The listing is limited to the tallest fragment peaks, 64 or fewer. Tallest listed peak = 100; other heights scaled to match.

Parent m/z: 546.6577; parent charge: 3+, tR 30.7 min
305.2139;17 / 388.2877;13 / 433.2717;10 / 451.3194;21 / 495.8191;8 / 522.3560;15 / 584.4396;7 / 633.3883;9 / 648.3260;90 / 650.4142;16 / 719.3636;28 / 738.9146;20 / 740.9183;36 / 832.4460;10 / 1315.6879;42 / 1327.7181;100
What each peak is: 305.2139 [intact tag], 451.3194 [y1], 495.8191 [y6++], 522.3560 [y2], 633.3883 [y3-NH3], 648.3260 [b3], 650.4142 [y3], 719.3636 [b4], 832.4460 [b5]
Assignment: [TMTpro]-NNDALRQAK[TMTpro]
Confidence: secure
Lower-ranked matches: none found
Modified residues: a TMTpro tag on the N-terminus and a TMTpro tag on K9; Monoisotopic mass: 1636.9506 Da; Error: +0.4 ppm; Order taken from the database: N1-D3

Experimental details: The sample was prepared from Homo sapiens. Sample details: run type: fraction series; extract: whole proteome (no phospho-enrichment); tmt channels: vehicle (DMSO) or ALK inhibitor (AL1), monoculture or coculture with fibroblasts, 4 replicates each; fraction: 15. Enzymatic digestion was performed using trypsin. The mass spectrometer used for acquisition was Q Exactive.